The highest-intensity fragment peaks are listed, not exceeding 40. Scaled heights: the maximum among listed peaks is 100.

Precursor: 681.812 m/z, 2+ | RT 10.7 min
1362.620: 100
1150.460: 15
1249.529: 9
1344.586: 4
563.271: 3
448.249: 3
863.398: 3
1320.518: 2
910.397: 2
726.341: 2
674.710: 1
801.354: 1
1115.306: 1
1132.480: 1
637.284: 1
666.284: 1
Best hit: IVGDDHYN(+0.98)TATR (confidence 0.98)
Mods: deamidation on N8; Formula: C57H87N17O22; Species: Periconia digitata
Explained peaks:
448.249: y4
563.271: y5
726.341: y6
863.398: y7
1150.460: y10
1249.529: y11
637.284: b6
1362.620: p

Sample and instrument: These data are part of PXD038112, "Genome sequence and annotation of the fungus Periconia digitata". Species of origin: Periconia digitata. Conditions of this sample: strain: Y3 (CNCM I-4278); material: mycelium. Digestion: trypsin. Data were collected on timsTOF Pro.